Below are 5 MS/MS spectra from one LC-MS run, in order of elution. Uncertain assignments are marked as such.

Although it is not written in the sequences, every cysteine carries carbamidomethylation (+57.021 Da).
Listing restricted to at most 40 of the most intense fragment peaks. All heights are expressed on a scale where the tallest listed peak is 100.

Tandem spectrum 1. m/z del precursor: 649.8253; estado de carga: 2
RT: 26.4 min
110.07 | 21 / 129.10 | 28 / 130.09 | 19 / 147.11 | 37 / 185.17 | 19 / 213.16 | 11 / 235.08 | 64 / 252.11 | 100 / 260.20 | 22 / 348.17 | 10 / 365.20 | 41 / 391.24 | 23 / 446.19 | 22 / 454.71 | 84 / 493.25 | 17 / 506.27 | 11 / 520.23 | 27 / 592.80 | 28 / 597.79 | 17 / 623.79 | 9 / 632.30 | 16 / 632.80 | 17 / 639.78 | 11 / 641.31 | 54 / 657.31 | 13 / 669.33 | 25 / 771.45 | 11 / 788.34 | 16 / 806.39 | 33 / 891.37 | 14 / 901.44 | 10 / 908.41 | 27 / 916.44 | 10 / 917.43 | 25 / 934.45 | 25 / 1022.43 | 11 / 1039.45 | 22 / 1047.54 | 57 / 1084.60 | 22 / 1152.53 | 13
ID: NHLQHYDMLK, probability 0.99
From protein: Kelch domain-containing protein 8A (KLHDC8A, Q8IYD2); Position in protein: 143-152; Measured neutral mass: 1297.636 Da
Assignments:
ion	m/z
y1+	147.11
y2+	260.20
y3+	391.24
y4+	506.27
y5+	669.33
y6+	806.39
y7+	934.45
y8+	1047.54
y9++	592.80
b2+	252.11
b3+	365.20
b4+	493.25
b7+	908.41
b7++	454.71
b8+	1039.45
b8++	520.23
b9+	1152.53
y1-H2O+	129.10
y1-NH3+	130.09
y7-H2O+	916.44
y7-NH3+	917.43
b2-NH3+	235.08
b3-NH3+	348.17
b7-NH3+	891.37
b7-NH3++	446.19
b8-NH3+	1022.43
precursor-NH3++	641.31
immonium H	110.07

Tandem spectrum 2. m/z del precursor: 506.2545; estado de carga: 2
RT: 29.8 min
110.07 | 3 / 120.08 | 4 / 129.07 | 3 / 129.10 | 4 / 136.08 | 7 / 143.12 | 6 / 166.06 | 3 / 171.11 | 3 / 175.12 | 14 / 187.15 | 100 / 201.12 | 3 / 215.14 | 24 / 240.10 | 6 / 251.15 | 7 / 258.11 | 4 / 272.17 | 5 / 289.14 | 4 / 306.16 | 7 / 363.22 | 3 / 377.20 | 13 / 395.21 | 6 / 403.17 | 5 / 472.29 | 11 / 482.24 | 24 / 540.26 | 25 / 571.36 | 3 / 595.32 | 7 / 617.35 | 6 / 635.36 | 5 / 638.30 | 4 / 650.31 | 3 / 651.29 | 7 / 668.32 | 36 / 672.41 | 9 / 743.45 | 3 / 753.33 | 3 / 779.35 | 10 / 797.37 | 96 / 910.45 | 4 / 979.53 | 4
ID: TLEQYAMR, probability 0.99
From protein: T-complex protein 1 subunit epsilon (CCT5, P48643); Position in protein: 442-449; Measured neutral mass: 1010.494 Da
Assignments:
ion	m/z
y1+	175.12
y2+	306.16
y3+	377.20
y4+	540.26
y5+	668.32
y6+	797.37
y7+	910.45
b2+	215.14
y2-NH3+	289.14
y5-NH3+	651.29
y6-H2O+	779.35
a2+	187.15
int(EQ-H2O)	240.10
int(EQ)	258.11
immonium Y	136.08

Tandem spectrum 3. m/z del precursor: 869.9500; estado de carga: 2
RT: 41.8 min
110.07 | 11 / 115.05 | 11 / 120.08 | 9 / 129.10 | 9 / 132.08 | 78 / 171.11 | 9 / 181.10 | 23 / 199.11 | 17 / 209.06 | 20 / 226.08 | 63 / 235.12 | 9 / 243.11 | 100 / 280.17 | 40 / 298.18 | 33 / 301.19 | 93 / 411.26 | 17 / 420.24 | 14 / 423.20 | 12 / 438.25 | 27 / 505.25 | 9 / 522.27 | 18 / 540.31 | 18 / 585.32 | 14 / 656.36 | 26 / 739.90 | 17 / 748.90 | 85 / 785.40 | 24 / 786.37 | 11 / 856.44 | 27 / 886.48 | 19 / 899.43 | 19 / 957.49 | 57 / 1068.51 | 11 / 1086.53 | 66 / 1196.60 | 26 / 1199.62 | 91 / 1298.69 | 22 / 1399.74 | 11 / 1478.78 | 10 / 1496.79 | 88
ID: NQPTVLETAEAFHPGK, probability 0.99
From protein: Kelch domain-containing protein 8A (KLHDC8A, Q8IYD2); Position in protein: 288-303; Measured neutral mass: 1737.885 Da
Assignments:
ion	m/z
y3+	301.19
y4+	438.25
y5+	585.32
y6+	656.36
y7+	785.40
y8+	856.44
y9+	957.49
y10+	1086.53
y11+	1199.62
y12+	1298.69
y13+	1399.74
y14+	1496.79
y14++	748.90
b2+	243.11
y1-H2O+	129.10
y4-H2O+	420.24
y14-H2O+	1478.78
y14-H2O++	739.90
b2-NH3+	226.08
b4-H2O+	423.20
b5-H2O+	522.27
int(PT-CO)	171.11
int(PT-H2O)	181.10
int(PT)	199.11
int(HP)	235.12
int(PTV-H2O)	280.17
int(PTV)	298.18
int(PTVL)	411.26
int(PTVLE)	540.31
immonium H	110.07
immonium F	120.08

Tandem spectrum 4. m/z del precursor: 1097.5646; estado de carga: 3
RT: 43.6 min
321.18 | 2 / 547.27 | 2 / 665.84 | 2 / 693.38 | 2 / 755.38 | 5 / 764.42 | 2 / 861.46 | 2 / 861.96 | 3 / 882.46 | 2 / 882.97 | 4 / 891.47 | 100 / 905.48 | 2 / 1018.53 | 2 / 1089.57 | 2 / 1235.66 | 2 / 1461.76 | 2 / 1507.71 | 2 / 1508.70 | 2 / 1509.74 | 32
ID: ALLSSAVDHGSDEVKFRQDLMNIAGTTLSSK, probability 0.60; anything else, probability 0.40
Measured neutral mass: 3289.672 Da
Assignments:
ion	m/z
y3+	321.18
y7+	693.38
y8+	764.42
y12+	1235.66
y16++	891.47
b15+	1509.74
b15++	755.38
y16-H2O++	882.46
y16-NH3++	882.97
int(FRQD)	547.27

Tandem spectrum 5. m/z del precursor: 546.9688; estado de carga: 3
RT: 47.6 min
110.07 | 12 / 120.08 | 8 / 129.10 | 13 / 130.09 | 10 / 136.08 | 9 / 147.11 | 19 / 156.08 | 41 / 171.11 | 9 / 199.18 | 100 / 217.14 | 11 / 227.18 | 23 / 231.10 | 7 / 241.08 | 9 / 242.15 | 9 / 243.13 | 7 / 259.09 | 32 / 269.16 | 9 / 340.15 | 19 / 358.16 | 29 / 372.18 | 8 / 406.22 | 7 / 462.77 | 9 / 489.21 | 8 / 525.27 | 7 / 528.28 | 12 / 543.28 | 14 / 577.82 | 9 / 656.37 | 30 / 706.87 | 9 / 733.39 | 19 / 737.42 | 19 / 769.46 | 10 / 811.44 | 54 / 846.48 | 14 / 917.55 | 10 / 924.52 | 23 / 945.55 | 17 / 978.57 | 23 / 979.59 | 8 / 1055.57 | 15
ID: LIEEVMIGEDKLIH, probability 0.99
From protein: T-complex protein 1 subunit beta (CCT2, P78371); Position in protein: 348-361; Measured neutral mass: 1637.885 Da
Assignments:
ion	m/z
y1+	156.08
y2+	269.16
y7+	811.44
y7++	406.22
y8+	924.52
y8++	462.77
y9+	1055.57
y9++	528.28
y10++	577.82
y12++	706.87
b2+	227.18
a2+	199.18
int(IG)	171.11
int(EE-CO)	231.10
int(EE-H2O)	241.08
int(IE)	243.13
int(EE)	259.09
int(EEV-H2O)	340.15
int(EEV)	358.16
int(IEE)	372.18
int(EEVM)	489.21
immonium H	110.07

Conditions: Organism: Homo sapiens. The method of fragmentation was HCD.